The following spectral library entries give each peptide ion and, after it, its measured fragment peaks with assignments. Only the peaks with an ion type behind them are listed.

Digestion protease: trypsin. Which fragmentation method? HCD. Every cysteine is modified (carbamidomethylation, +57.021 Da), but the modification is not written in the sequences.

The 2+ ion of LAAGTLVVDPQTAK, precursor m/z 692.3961
157.1335	288	a2
185.1284	504	b2
201.1234	67	y2-NH3
215.1390	48	int. TL
230.1135	62	int. QT
254.1499	221	int. GTL-H2O
256.1655	69	b3
272.1605	180	int. GTL
283.1400	72	int. QTA-H2O
301.1507	39	int. QTA
319.1976	78	y3
327.1663	43	int. PQT
343.1977	72	int. AGTL
386.2401	55	a5
396.2243	187	b5-H2O
414.2349	83	b5
509.3085	113	b6-H2O
526.2980	48	y5-H2O
544.3090	999	y5
608.3767	55	b7-H2O
659.3358	270	y6
758.4041	596	y7
857.4725	662	y8
970.5563	377	y9
1071.6036	114	y10
1128.6254	210	y11
1199.6620	143	y12
Estimated confidence: 99%

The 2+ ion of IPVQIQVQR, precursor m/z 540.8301
175.1185	258	y1
183.1487	125	a2
211.1436	202	b2
303.1772	74	y2
325.1866	305	int. PVQ
402.2456	102	y3
438.2707	101	b4
475.7740	87	y8-NH3(2+)
484.2873	919	y8(2+)
530.3036	286	y4
643.3878	452	y5
754.4219	84	y6-NH3
771.4463	999	y6
870.5145	675	y7
967.5669	345	y8
Estimated confidence: 99%